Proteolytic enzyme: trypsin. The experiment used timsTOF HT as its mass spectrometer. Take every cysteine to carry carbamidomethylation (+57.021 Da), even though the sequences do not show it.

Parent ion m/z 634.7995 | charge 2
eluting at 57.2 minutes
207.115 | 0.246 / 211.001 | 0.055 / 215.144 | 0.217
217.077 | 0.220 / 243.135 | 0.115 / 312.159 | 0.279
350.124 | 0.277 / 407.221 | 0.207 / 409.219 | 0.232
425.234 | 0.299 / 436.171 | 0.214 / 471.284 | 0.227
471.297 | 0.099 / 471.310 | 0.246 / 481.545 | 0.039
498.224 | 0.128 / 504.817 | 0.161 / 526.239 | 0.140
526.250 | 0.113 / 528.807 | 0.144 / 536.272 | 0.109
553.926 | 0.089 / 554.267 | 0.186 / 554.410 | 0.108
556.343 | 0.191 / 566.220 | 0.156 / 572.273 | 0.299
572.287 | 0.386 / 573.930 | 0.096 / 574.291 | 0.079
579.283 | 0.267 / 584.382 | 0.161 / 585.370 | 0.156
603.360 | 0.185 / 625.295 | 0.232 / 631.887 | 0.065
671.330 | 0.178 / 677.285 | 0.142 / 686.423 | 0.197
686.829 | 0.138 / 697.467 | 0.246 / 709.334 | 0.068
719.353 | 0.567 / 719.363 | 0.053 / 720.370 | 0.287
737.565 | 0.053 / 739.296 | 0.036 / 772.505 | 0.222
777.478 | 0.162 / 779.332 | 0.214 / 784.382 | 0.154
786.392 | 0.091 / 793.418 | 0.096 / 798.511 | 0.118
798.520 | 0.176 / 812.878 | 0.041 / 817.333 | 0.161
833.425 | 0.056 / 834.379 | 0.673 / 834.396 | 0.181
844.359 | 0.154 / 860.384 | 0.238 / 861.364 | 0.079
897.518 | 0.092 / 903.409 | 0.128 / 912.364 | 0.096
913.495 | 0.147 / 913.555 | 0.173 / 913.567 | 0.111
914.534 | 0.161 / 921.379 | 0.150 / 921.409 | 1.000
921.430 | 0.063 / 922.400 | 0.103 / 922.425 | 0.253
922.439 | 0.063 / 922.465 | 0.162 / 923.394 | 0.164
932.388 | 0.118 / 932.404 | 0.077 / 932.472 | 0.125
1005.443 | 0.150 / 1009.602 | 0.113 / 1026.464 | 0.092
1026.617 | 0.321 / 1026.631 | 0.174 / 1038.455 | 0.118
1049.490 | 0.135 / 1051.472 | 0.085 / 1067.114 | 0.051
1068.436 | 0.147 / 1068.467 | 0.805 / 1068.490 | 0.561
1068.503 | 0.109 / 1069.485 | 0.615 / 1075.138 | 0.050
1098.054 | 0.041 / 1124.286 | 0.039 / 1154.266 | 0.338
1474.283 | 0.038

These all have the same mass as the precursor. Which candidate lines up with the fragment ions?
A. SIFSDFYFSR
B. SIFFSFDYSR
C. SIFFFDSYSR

Result: A, SIFSDFYFSR. b and y ions that find a matching peak: 7 for A, 2 for B and 2 for C.

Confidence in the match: high, 99%
Identified fragments: y3 = 409.22; y8-NH3++ = 526.24; y4-H2O = 554.27; y4 = 572.29; y5 = 719.35; y6 = 834.38; b7 = 860.38; y7-H2O = 903.41; y7 = 921.41; y8-NH3 = 1051.47; y8 = 1068.49; y8 iso1 = 1069.49